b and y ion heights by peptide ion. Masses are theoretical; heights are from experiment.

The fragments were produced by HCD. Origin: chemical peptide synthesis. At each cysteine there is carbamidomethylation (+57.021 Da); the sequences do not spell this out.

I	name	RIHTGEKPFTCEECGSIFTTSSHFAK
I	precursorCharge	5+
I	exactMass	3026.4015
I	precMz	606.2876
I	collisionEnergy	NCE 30
M/Z Relative assignment
147.113 219 y1
204.129 43 b3^2
218.150 100 y2
226.119 48 y6^3
254.653 40 b4^2
270.192 46 b2
347.685 31 b6^2
365.218 173 y3
389.198 161 y7^2
389.880 36 b10^3
407.251 230 b3
411.733 91 b7^2
439.722 251 y8^2
443.224 124 b11^3
486.238 218 b12^3
502.277 188 y4
513.256 314 y9^2
529.252 307 b13^3
533.793 111 b9^2
567.591 35 y15^3
569.798 37 y10^2
582.596 77 b14^3
584.317 166 b10^2
589.309 314 y5
601.603 104 b15^3
630.614 130 b16^3
641.825 128 y12^2
664.332 229 b11^2
676.341 562 y6
694.363 210 b6
721.840 169 y13^2
728.854 340 b12^2
777.389 886 y7
793.375 724 b13^2
822.458 185 b7
873.390 44 b14^2
878.437 1000 y8
901.901 284 b15^2
945.417 422 b16^2
1001.959 45 b17^2
1025.505 688 y9
1138.589 41 y10
END

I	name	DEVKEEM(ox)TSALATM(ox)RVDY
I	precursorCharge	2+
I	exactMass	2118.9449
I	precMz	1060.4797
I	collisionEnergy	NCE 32
M/Z Relative assignment
245.077 1000 b2
344.145 271 b3
472.240 105 b4
552.278 128 y4
601.283 549 b5
699.313 122 y5
730.325 265 b6
800.361 247 y6
871.398 293 y7
888.911 206 y15^2
912.429 68 b16^2
938.445 241 y16^2
969.943 156 b17^2
984.482 251 y8
1055.519 124 y9
1142.551 269 y10
1243.599 199 y11
END

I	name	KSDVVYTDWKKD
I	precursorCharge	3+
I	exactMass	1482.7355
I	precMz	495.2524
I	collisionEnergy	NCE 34
M/Z Relative assignment
134.045 257 y1
216.134 93 b2
262.140 619 y2
265.153 16 b5^2
288.661 541 y4^2
331.161 245 b3
346.174 176 y5^2
346.684 58 b6^2
390.235 568 y3
396.698 330 y6^2
397.208 135 b7^2
430.230 854 b4
478.230 234 y7^2
527.764 81 y8^2
529.298 1000 b5
576.314 410 y4
611.809 5 b10^2
634.812 34 y10^2
678.328 117 y11^2
691.341 351 y5
692.361 298 b6
792.389 439 y6
793.409 181 b7
908.436 54 b8
955.452 310 y7
1054.520 65 y8
1153.589 6 y9
END

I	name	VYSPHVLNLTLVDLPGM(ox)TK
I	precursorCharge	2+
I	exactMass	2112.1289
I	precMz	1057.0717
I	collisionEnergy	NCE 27
M/Z Relative assignment
147.113 88 y1
549.270 825 y5
584.283 245 b5
662.354 504 y6
683.351 565 b6
777.381 260 y7
796.435 299 b7
833.963 201 y15^2
876.450 144 y8
882.490 1000 y16^2
910.478 243 b8
926.006 199 y17^2
989.534 89 y9
1023.562 160 b9
1090.581 255 y10
1203.665 93 y11
1237.694 130 b11
1317.708 252 y12
1336.762 111 b12
1430.792 352 y13
1451.789 263 b13
1564.873 238 b14
END

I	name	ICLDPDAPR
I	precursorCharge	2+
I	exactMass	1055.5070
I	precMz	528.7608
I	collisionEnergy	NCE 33
M/Z Relative assignment
175.119 22 y1
272.172 47 y2
274.122 400 b2
278.148 34 y5^2
335.661 5 y6^2
343.209 277 y3
387.206 20 b3
458.236 21 y4
472.219 43 y8^2
502.233 27 b4
555.289 1000 y5
670.315 208 y6
714.313 1 b6
783.400 301 y7
785.350 2 b7
943.430 126 y8
END

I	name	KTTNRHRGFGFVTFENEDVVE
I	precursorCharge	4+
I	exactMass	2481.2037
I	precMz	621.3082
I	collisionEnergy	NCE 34
M/Z Relative assignment
148.060 1000 y1
247.129 590 y2
346.197 7 y3
434.899 12 b11^3
447.754 10 b7^2
467.921 35 b12^3
501.604 90 b13^3
550.627 29 b14^3
578.310 22 b10^2
593.641 123 b15^3
601.342 8 b5
631.655 122 b16^3
651.844 96 b11^2
674.670 106 b17^3
701.379 194 b12^2
713.012 247 b18^3
738.401 29 b6
746.035 19 b19^3
751.902 203 b13^2
825.437 239 b14^2
889.958 305 b15^2
946.979 140 b16^2
1011.501 39 b17^2
1069.014 561 b18^2
1118.548 37 b19^2
END

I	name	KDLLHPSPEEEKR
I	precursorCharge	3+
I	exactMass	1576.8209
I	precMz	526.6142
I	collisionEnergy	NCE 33
M/Z Relative assignment
175.119 370 y1
244.129 60 b2
303.214 271 y2
304.182 82 b5^2
352.708 34 b6^2
357.213 48 b3
394.201 758 y6^2
396.224 204 b7^2
432.257 65 y3
437.717 169 y7^2
470.297 96 b4
486.243 405 y8^2
554.773 180 y9^2
561.299 164 y4
573.793 12 b10^2
607.356 577 b5
611.315 31 y10^2
638.314 23 b11^2
667.857 85 y11^2
690.342 139 y5
725.370 343 y12^2
787.394 1000 y6
791.441 37 b7
874.427 169 y7
971.479 411 y8
1108.538 18 y9
END

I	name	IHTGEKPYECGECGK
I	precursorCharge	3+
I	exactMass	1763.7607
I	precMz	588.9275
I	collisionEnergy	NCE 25
M/Z Relative assignment
147.113 14 y1
204.134 20 y2
251.150 428 b2
352.198 65 b3
364.165 24 y3
463.740 15 b8^2
528.261 18 b9^2
550.213 64 y9^2
614.260 21 y10^2
666.357 18 b6
707.292 138 y12^2
710.260 34 y6
757.816 1000 y13^2
826.346 29 y14^2
839.302 26 y7
1099.418 59 y9
END

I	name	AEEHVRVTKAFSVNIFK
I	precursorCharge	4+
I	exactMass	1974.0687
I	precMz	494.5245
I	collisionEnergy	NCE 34
M/Z Relative assignment
147.113 941 y1
201.087 630 b2
204.136 34 y3^2
261.158 59 y4^2
294.181 1000 y2
310.692 15 y5^2
330.130 30 b3
354.208 11 y6^2
361.683 61 b6^2
374.540 23 b10^3
407.265 192 y3
411.217 25 b7^2
423.563 44 b11^3
427.742 54 y7^2
452.574 31 b12^3
467.188 87 b4
485.597 21 b13^3
503.636 63 y13^3
521.308 571 y4
523.611 83 b14^3
525.788 248 b9^2
527.308 57 y9^2
549.323 379 y14^3
561.306 200 b15^3
561.307 200 b10^2
566.257 38 b5
577.832 27 y10^2
592.337 529 y15^3
620.377 264 y5
627.366 16 y11^2
634.841 68 b11^2
635.351 413 y16^3
678.357 118 b12^2
705.417 76 y12^2
707.409 464 y6
727.891 67 b13^2
754.951 89 y13^2
784.913 145 b14^2
821.426 24 b7
823.480 63 y14^2
841.455 23 b15^2
854.477 217 y7
922.474 38 b8
925.514 140 y8
1050.569 32 b9
1053.609 24 y9
END

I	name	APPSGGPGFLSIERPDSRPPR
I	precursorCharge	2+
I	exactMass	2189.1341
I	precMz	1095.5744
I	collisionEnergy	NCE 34
M/Z Relative assignment
169.097 122 b2
175.119 111 y1
266.150 42 b3
272.172 51 y2
369.224 635 y3
467.225 31 b6
525.326 70 y4
612.358 1000 y5
621.299 22 b8
768.367 52 b9
824.437 146 y7
862.466 55 y15^2
881.452 61 b10
890.976 30 y16^2
911.466 220 b18^2
968.484 24 b11
980.538 132 y8
1008.518 519 b20^2
1011.529 83 y19^2
1060.056 115 y20^2
1081.568 37 b12
1210.610 106 b13
1366.711 111 b14
1578.791 705 b16
1821.924 48 b18
END

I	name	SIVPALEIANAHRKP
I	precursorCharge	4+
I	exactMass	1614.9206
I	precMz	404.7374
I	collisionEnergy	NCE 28
M/Z Relative assignment
116.071 135 y1
201.123 374 b2
244.166 47 y2
269.166 33 y4^2
300.192 403 b3
302.847 24 y8^3
304.685 82 y5^2
361.706 191 y6^2
383.556 36 y10^3
397.225 778 y7^2
400.267 83 y3
439.586 459 y12^3
453.767 978 y8^2
468.282 291 b5
518.288 1000 y9^2
537.326 188 y4
574.830 208 y10^2
581.366 90 b6
608.363 120 y5
610.349 169 y11^2
658.875 104 y12^2
710.408 39 b7
722.406 133 y6
793.443 166 y7
END